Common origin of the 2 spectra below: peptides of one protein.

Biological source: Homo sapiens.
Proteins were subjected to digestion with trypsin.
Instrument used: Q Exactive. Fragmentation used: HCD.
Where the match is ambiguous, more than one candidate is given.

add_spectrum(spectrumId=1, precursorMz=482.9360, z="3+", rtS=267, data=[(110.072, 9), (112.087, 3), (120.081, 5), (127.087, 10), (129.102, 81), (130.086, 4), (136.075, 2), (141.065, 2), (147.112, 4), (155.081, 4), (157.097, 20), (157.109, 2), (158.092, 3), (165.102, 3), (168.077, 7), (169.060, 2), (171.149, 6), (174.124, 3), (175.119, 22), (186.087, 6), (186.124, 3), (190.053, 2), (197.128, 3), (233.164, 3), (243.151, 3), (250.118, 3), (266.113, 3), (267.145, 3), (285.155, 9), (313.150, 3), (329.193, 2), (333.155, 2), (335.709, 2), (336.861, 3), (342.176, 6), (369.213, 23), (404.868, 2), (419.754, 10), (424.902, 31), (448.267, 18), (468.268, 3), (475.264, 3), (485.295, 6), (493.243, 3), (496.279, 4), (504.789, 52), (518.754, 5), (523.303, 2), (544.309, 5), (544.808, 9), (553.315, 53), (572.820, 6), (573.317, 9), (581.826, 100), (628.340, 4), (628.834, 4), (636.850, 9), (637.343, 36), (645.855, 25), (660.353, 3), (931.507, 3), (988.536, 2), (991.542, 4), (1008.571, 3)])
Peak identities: imm. R-NH3 (112.087); internal GP-CO (127.087); a2 (129.102); internal GP (155.081); b2 (157.097); y1-H2O (157.109); y1-NH3 (158.092); y1 (175.119); internal QG (186.087); internal GK (186.124); y4^2 (243.151); b3-H2O (267.145); b3 (285.155); y6^2 (335.709); b4 (342.176); y8^2 (419.754); y9^2 (448.267); y4-NH3 (468.268); y4 (485.295); internal PP(ox)GPAG (493.243); y10-NH3^2 (496.279); y10^2 (504.789); y11-NH3^2 (544.808); y11^2 (553.315); y12-NH3^2 (573.317); y12^2 (581.826); b14^2 (636.850); y13-NH3^2 (637.343); y13^2 (645.855); y10-NH3 (991.542); y10 (1008.571)
Proposed peptide: GVQGPP(ox)GPAGKPGRR
Conf.: good, 90%
Alternatives: -

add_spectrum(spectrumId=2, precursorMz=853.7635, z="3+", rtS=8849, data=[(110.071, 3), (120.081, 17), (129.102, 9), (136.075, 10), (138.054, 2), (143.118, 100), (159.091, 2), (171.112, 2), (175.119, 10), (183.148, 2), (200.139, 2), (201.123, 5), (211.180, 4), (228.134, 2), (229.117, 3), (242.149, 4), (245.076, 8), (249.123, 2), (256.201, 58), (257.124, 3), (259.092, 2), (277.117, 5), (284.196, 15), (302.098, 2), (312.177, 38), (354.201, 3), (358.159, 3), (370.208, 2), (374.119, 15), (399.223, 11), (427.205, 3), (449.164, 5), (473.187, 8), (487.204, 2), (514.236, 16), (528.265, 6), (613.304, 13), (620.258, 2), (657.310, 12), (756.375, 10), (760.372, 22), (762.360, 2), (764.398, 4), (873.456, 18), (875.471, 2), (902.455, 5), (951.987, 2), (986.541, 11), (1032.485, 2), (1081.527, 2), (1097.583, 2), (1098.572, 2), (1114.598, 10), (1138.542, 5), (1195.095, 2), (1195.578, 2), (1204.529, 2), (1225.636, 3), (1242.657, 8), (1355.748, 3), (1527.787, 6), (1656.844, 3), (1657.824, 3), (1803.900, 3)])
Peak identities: imm. H (110.071); imm. F (120.081); a1 (143.118); b1 (171.112); y1 (175.119); internal LD-CO (201.123); internal LD (229.117); internal IQ (242.149); internal DE (245.076); internal FE-CO (249.123); a2 (256.201); internal QQ (257.124); internal EE (259.092); internal FE (277.117); b2 (284.196); internal EGD (302.098); y2 (312.177); internal LDE (358.159); internal IQQ (370.208); internal DEE (374.119); b3 (399.223); y3 (427.205); internal FEGD (449.164); internal DEEV (473.187); internal LDEE (487.204); y4 (514.236); b4 (528.265); y5 (613.304); b5 (657.310); b6 (756.375); y6 (760.372); y13^2 (764.398); y7 (873.456); y15^2 (902.455); y16^2 (951.987); y8 (986.541); b8 (1032.485); y9 (1114.598); y19^2 (1138.542); y20^2 (1195.095); b10 (1204.529); y10-NH3 (1225.636); y10 (1242.657); y11 (1355.748); y13 (1527.787); y14 (1656.844); y15 (1803.900)
Proposed peptide: (cam)-ILDEEVFEGDIQQLLFVSDHR
Conf.: good, 90%
Alternatives: -

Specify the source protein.
Collagen alpha-1(V) chain (COL5A1, P20908).